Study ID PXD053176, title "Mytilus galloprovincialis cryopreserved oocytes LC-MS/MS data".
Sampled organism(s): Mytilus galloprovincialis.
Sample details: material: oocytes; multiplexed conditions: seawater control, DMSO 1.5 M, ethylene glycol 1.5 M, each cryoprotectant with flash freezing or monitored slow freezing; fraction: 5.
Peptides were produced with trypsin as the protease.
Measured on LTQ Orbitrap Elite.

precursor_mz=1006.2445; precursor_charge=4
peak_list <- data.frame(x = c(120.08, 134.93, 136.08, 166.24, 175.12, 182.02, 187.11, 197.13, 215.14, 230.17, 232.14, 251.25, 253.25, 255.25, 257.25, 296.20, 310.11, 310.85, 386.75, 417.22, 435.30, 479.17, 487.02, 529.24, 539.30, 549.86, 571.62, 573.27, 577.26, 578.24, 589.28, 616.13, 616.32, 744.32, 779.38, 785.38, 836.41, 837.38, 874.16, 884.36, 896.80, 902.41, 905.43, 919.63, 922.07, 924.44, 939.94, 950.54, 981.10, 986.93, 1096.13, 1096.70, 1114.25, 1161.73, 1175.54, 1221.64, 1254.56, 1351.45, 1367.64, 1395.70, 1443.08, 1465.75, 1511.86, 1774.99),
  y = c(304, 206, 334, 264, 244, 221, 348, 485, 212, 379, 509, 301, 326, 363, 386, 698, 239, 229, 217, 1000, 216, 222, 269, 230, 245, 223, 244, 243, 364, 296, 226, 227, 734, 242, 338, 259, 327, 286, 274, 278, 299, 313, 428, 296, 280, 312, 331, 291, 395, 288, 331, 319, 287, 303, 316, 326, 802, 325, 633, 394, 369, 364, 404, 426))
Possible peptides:
1) (tmt)-ASNNYGSM(ox)EATTIVDVQYAPVVVISQTTSAFDGQGR - 90%
PTMs: a TMT 6/10/11-plex tag on the N-terminus and oxidation on M8
Backbone bonds with an ion: 9 of 35
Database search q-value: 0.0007
Protein: Hemicentin (MGAL_10B047027, A0A8B6FU41)
Precursor neutral mass: 4020.949 Da
Ions assigned:
m/z 120.08: imm F
m/z 136.08: imm Y
m/z 175.12: y1
m/z 230.17: tag ion
m/z 232.14: y2
m/z 296.20: int(PVV)
m/z 417.22: y4
m/z 616.32: b4
m/z 779.38: b5
m/z 836.41: b6
m/z 837.38: y8
m/z 905.43: b7-H2O
m/z 1254.56: y12
m/z 1367.64: y13